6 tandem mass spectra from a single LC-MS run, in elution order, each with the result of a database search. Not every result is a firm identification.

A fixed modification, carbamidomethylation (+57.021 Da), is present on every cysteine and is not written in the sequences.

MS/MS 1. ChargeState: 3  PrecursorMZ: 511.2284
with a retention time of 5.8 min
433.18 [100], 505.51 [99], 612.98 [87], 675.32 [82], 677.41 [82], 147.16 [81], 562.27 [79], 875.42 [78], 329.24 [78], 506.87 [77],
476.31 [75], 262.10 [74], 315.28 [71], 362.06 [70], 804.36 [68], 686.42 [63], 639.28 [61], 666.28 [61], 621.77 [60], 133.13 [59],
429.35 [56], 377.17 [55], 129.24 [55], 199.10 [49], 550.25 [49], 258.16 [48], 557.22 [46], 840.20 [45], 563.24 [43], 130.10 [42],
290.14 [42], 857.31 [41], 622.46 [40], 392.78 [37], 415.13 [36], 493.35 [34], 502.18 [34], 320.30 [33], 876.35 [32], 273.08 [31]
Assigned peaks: 147.16 -> y1 +K, 362.06 -> y3 +SQ, 433.18 -> y4 +A, 562.27 -> y5 +E, 675.32 -> y6 +L, 804.36 -> y7 +E, 875.42 -> y8 +A, 506.87 -> y9++ +H, 557.22 -> y10++ +T, 621.77 -> y11++ +E, 686.42 -> y12++ +E, 857.31 -> b7, 429.35 -> b7++, 550.25 -> b9++ +LE, 262.10 -> a2, 505.51 -> p-H2O+++, 876.35 -> y8 isotope
Candidate: CEETHAELEASQK
Confidence: secure, 99%
Backbone bonds with an ion: 11 of 12

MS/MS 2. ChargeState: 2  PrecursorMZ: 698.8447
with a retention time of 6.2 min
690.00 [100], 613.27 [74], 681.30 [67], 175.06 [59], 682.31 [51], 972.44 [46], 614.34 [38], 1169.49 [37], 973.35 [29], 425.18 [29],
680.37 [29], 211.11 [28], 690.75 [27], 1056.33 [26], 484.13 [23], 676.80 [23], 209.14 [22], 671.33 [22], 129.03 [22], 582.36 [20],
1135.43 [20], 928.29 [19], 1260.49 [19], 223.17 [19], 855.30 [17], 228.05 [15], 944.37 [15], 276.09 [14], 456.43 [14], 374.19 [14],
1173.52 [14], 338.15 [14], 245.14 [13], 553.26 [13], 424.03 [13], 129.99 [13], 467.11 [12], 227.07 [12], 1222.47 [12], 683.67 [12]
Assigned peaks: 175.06 -> y1 +R, 425.18 -> y3 +YS, 928.29 -> y8, 1056.33 -> y9 +Q, 1169.49 -> y10 +L, 228.05 -> b2 +AR, 972.44 -> b9, 1135.43 -> b10 +Y, 1222.47 -> b11 +S, 245.14 -> y2-NH3, 211.11 -> b2-NH3, 553.26 -> b5-NH3, 681.30 -> b6-H2O, 671.33 -> a6, 690.00 -> p-H2O++, 690.75 -> p-NH3++, 973.35 -> b9 isotope
Candidate: ARLQTESGEYSR
Confidence: secure, 99%
Backbone bonds with an ion: 6 of 11; From protein: Myosin-1 (MYH1, P12882)

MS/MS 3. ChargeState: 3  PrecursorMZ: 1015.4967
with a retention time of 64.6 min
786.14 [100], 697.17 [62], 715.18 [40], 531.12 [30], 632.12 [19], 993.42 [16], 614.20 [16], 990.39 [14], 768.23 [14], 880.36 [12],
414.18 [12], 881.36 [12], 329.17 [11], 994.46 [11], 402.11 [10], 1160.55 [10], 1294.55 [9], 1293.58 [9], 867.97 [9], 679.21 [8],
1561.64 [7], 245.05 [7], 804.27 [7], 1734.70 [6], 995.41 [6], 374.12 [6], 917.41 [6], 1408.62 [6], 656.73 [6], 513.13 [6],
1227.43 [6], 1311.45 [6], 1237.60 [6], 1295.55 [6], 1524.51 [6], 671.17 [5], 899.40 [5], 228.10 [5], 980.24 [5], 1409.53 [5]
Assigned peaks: -
Candidate: no confident match

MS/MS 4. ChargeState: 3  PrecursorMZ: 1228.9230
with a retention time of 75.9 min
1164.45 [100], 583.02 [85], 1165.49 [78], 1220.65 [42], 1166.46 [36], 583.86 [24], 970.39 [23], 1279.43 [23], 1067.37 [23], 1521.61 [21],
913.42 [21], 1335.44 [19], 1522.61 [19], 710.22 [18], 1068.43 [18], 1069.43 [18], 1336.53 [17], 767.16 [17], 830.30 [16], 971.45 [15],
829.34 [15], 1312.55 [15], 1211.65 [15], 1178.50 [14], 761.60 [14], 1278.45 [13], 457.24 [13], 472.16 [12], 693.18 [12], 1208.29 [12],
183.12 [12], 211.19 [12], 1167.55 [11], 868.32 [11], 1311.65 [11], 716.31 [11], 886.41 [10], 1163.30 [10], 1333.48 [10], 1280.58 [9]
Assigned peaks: 472.16 -> y4, 913.42 -> y8, 457.24 -> y8++, 970.39 -> y9 +G, 1067.37 -> y10 +P, 1164.45 -> y11 +P, 583.02 -> y11++, 1311.65 -> y12 +F, 1521.61 -> y14 +PI, 716.31 -> b8, 829.34 -> b9 +I, 886.41 -> b10 +G, 868.32 -> b10-H2O, 1278.45 -> b14-H2O, 1279.43 -> b14-NH3, 1178.50 -> b25-H2O++, 971.45 -> y9 isotope, 1068.43 -> y10 isotope, 1165.49 -> y11 isotope, 1280.58 -> b14-NH3 isotope, 1522.61 -> y14 isotope
Candidate: AM[Oxidation]AINAAGIGPPSEPSDPEVAGDPIFPPGPPSCPEVK
Confidence: probable, 90%
Backbone bonds with an ion: 10 of 36; From protein: Titin (TTN, Q8WZ42)

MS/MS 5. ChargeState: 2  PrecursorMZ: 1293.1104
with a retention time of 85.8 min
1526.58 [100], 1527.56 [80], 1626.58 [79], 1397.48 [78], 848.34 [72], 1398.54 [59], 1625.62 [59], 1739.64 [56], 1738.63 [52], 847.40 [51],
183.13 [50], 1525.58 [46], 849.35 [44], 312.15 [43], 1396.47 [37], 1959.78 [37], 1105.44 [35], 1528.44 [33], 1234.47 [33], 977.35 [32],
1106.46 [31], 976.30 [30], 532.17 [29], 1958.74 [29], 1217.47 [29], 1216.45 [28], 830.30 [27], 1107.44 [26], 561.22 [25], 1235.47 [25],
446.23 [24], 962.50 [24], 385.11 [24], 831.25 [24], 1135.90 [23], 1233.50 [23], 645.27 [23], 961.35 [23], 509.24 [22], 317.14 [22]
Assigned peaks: 446.23 -> y3 +WIK, 561.22 -> y4 +D, 847.40 -> y7 +GTQ, 976.30 -> y8 +E, 1105.44 -> y9 +E, 1233.50 -> y10 +Q, 1396.47 -> y11 +Y, 1525.58 -> y12 +E, 317.14 -> b4, 848.34 -> b9, 961.35 -> b10 +L, 1738.63 -> b16, 1216.45 -> y10-NH3, 509.24 -> b6-H2O, 830.30 -> b9-H2O or y7-NH3, 849.35 -> b9 isotope, 1106.46 -> y9 isotope, 1739.64 -> b16 isotope
Candidate: DGGSPITGYLVEYQEEGTQDWIK
Confidence: secure, 99%
Backbone bonds with an ion: 11 of 22; From protein: Titin (TTN, Q8WZ42)

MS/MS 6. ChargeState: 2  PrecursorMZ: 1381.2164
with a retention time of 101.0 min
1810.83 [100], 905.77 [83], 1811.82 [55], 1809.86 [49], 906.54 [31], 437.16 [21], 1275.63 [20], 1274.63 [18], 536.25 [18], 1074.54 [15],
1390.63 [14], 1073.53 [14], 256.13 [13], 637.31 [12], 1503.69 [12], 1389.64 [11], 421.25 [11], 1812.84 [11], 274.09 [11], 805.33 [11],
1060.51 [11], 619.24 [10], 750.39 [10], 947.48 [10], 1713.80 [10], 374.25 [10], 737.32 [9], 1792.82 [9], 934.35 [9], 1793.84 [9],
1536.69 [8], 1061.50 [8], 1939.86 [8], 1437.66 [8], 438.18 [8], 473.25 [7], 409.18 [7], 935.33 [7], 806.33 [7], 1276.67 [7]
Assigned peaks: 374.25 -> y3 +VQK, 473.25 -> y4 +V, 750.39 -> y6 +NY, 1073.53 -> y9 +PII, 1274.63 -> y12 +GGS, 1389.64 -> y13 +D, 1809.86 -> y17, 905.77 -> y17++, 274.09 -> b3 +DSA, 437.16 -> b4 +Y, 536.25 -> b5 +V, 637.31 -> b6 +T, 1792.82 -> y17-NH3, 256.13 -> b3-H2O, 805.33 -> b7-H2O, 934.35 -> b8-H2O, 409.18 -> a4, 619.24 -> b6-H2O or y5-NH3, 438.18 -> b4 isotope, 806.33 -> b7-H2O isotope, 1793.84 -> y17-NH3 isotope
Candidate: DSAYVTWEPPIIDGGSPIINYVVQK
Confidence: probable, 90%
Backbone bonds with an ion: 11 of 24; From protein: Titin (TTN, Q8WZ42)

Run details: Sampled organism(s): Homo sapiens. Cryosections lysed in SDS buffer with sonication, reduced (TCEP), alkylated (IAA), S-Trap trypsin digestion; nano-LC C18 120 min gradient, DIA acquisition on Orbitrap with iRT standards; MaxQuant library-based LFQ. Sample conditions: material: skeletal muscle biopsy; clinical group: healthy (no neuromuscular disorder); extract: whole tissue protein lysate, tryptic digest. Enzyme used for proteolysis: trypsin. Run on Orbitrap Fusion Lumos, fragmented with HCD. Fragment m/z values are accurate only to about 0.5.